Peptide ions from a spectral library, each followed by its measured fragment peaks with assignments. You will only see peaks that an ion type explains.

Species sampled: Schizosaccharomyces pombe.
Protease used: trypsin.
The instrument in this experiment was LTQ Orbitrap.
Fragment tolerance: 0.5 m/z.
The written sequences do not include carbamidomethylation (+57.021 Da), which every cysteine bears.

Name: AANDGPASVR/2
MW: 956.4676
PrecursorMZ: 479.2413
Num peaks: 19
143.1 4 b2
175.2 9 y1
274.1 14 y2
354.1 4 b4-H2O
361.3 23 y3
372.1 30 b4
408.3 70 y8(2+)
412.1 13 b5-NH3
429.2 7 b5
470.4 100 precursor-H2O(2+)
529.4 38 y5
530.4 7 y5 isotope
580.2 13 b7-NH3
586.4 74 y6
701.3 25 y7
702.4 3 y7 isotope
797.4 6 y8-H2O
815.5 18 y8
816.5 4 y8 isotope
Match probability: 99%